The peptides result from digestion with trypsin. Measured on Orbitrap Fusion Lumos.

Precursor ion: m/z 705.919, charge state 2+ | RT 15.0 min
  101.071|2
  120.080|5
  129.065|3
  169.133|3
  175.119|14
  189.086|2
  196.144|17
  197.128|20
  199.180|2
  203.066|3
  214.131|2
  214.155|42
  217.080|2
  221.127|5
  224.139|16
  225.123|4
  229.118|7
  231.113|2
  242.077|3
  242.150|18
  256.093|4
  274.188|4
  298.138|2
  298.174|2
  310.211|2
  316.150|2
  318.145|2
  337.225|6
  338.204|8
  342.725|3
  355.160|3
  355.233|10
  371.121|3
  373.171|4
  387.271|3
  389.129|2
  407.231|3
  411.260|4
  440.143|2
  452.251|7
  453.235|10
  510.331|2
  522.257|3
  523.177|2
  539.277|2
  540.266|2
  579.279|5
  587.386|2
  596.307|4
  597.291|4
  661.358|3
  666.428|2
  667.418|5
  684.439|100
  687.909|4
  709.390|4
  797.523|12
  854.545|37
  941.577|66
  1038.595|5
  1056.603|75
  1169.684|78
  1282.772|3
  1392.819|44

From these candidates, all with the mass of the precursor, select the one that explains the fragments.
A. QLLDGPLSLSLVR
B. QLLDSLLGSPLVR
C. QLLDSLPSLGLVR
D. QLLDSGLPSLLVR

Candidate D: QLLDSGLPSLLVR. Ion matches (b and y): 10 for A, 10 for B, 10 for C and 14 for D.

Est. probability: 0.99
Assigned peaks: a1 101.071; y1 175.119; internal DS 203.066; a2 214.155; b2-H2O 224.139; b2-NH3 225.123; internal LD 229.118; b2 242.150; y2 274.188; internal LDS-H2O 298.138; internal LPS 298.174; internal LDS 316.150; b3-H2O 337.225; b3-NH3 338.204; y6++ 342.725; b3 355.233; internal LDSG 373.171; y3 387.271; internal LPSL 411.260; b4-H2O 452.251; b4-NH3 453.235; internal PSLLV 510.331; b5-H2O 539.277; b5-NH3 540.266; y5 587.386; b6-H2O 596.307; b6-NH3 597.291; y6-H2O 666.428; y6-NH3 667.418; y6 684.439; b7-H2O 709.390; y7 797.523; y8 854.545; y9 941.577; y10-H2O 1038.595; y10 1056.603; y11 1169.684; y12 1282.772